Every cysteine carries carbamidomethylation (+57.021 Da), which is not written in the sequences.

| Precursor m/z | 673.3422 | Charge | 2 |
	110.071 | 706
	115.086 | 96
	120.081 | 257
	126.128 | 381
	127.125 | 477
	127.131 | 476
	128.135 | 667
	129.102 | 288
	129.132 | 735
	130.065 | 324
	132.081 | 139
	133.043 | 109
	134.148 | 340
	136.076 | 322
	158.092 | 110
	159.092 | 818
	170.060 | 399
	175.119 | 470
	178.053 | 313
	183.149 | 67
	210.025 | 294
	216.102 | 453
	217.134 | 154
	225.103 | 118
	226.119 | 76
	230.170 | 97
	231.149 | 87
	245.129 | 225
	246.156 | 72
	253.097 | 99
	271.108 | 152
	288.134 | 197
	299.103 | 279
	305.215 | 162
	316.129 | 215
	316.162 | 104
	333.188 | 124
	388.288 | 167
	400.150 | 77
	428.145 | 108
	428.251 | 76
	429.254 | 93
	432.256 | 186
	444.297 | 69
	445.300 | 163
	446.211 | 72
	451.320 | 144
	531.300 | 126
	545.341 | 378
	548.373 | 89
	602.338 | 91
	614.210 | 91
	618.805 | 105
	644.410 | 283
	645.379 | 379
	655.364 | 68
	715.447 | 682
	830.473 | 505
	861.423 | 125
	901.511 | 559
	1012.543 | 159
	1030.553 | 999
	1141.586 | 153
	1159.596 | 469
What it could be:
- WEEADAVIVSAR [near certain, 99%]
PTMs: none; Formula: C59H92N16O20; Mass error: +1.8 ppm; Cleavages seen: 11 of 11; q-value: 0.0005; Protein match: Ceramide synthase (Tlcd3b, Q7TNV1); Observed mass: 1344.670 Da; Residues whose order the peaks leave open: none
Fragment matches:
| m/z | ion |
|---|---|
| 1030.553 | y10 |
| 159.092 | imm W |
| 715.447 | y7 |
| 901.511 | y9 |
| 830.473 | y8 |
| 175.119 | y1 |
| 1159.596 | y11 |
| 545.341 | y5 |
| 644.410 | y6 |
| 316.129 | b2 |
| 288.134 | a2 |
| 432.256 | y4 |
| 1012.543 | y10-H2O |
| 1141.586 | y11-H2O |
| 333.188 | y3 |
| 158.092 | y1-NH3 |
| 316.162 | y3-NH3 |
| 246.156 | y2 |

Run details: The study covers Acyrthosiphon pisum and Mus musculus. Sample conditions: material: tissue membrane protein fraction (pooled TMT mix of six tissues); tmt channels: kidney, heart, brain, liver, brown adipose tissue, white adipose tissue (2 replicates each), tissue mixture; extract: SDC-ACE enriched de-palmitoylated peptides; method: TMTpro labelling, high pH RP fractionation, Orbitrap Exploris 480, HCD; fraction: high pH fraction 03. Proteins were digested with trypsin. For these spectra the fragmentation method was HCD.